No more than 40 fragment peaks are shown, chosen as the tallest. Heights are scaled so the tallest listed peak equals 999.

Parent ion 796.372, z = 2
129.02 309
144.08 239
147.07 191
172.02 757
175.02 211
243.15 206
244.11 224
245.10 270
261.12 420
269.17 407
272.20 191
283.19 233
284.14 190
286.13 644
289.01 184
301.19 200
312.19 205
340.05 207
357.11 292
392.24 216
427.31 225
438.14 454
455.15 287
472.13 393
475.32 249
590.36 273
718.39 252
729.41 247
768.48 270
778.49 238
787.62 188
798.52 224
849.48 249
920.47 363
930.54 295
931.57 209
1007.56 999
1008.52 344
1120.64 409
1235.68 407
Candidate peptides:
- (+43.01)-QNADISAMQDTINK, 90%
PTMs: carbamylation on the N-terminus
Matched intensity: 67%
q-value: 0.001
Protein: Neurofilament light polypeptide (Nefl, P08551)
Neutral mass: 1590.729 Da
Peaks accounted for:
y1 147.07
y2 261.12
y4 475.32
y5 590.36
y6 718.39
y7 849.48
y8 920.47
y9 1007.56
y10 1120.64
y11 1235.68
b1 172.02
b2 286.13
b3 357.11
b4 472.13
y1-18 129.02
y2-18 243.15
y2-17 244.11
b2-17 269.17
b3-17 340.05
b4-17 455.15
a1 144.08
precursor-18^2+ 787.62
y9 isotope 1008.52

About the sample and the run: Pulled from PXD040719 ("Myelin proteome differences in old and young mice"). The sample analysed here came from Mus musculus. Recorded for this sample: strain: C57BL/6J; material: sciatic nerve myelin fraction (pooled nerves); extract: myelin isolated by sucrose gradient ultracentrifugation. The proteins were cleaved with trypsin. The instrument in this experiment was Orbitrap Fusion Lumos; ions were fragmented by HCD. Fragment masses are of low resolution, good to about 0.5 m/z.